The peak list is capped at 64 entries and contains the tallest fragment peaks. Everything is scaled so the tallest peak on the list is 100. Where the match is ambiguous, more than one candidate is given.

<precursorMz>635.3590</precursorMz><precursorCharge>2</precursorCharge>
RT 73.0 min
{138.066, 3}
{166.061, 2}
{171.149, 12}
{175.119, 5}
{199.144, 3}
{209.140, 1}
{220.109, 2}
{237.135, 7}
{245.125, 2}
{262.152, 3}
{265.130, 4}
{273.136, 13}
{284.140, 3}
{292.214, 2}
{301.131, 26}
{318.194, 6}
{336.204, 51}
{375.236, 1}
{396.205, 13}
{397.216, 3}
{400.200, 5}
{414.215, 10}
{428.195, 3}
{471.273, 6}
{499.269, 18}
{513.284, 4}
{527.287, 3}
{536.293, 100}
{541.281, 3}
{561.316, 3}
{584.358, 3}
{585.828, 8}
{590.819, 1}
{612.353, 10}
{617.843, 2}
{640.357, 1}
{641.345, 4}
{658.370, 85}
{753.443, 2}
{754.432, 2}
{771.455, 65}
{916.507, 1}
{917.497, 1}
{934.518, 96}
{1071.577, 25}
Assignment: VVHYLPWISR (prob. 0.99)
Mods: none
Elemental formula: C62H92N16O13
Calculated mass: 1268.7030 Da
Matched intensity: 94%
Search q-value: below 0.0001
Source protein: Granzyme F (Gzmf, P08883)
Location: 234-243
Protein's organism: Mus musculus
Neutral mass: 1268.703 Da
Marked peaks:
{138.066, 3} (unknown)
{166.061, 2} (unknown)
{171.149, 12} (a2)
{175.119, 5} (y1)
{199.144, 3} (b2)
{209.140, 1} (internal VH-CO)
{220.109, 2} (unknown)
{237.135, 7} (internal VH)
{245.125, 2} (y2-NH3)
{262.152, 3} (y2)
{265.130, 4} (unknown)
{273.136, 13} (internal HY-CO)
{284.140, 3} (internal PW)
{292.214, 2} (unknown)
{301.131, 26} (internal HY)
{318.194, 6} (b3-H2O)
{336.204, 51} (b3)
{375.236, 1} (y3)
{396.205, 13} (unknown)
{397.216, 3} (unknown)
{400.200, 5} (internal VHY)
{414.215, 10} (internal HYL)
{428.195, 3} (unknown)
{471.273, 6} (a4)
{499.269, 18} (b4)
{513.284, 4} (internal VHYL)
{527.287, 3} (y8-H2O++)
{536.293, 100} (y8++)
{541.281, 3} (unknown)
{561.316, 3} (y4)
{584.358, 3} (a5)
{585.828, 8} (y9++)
{590.819, 1} (unknown)
{612.353, 10} (b5)
{617.843, 2} (unknown)
{640.357, 1} (y5-H2O)
{641.345, 4} (y5-NH3)
{658.370, 85} (y5)
{753.443, 2} (y6-H2O)
{754.432, 2} (y6-NH3)
{771.455, 65} (y6)
{916.507, 1} (y7-H2O)
{917.497, 1} (y7-NH3)
{934.518, 96} (y7)
{1071.577, 25} (y8)

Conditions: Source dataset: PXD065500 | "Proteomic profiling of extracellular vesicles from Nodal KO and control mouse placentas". Sample from Mus musculus. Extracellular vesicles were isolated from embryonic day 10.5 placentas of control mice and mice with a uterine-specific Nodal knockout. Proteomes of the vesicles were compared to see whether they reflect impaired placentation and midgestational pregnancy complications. Protein cleavage by trypsin. Instrument = Orbitrap Fusion.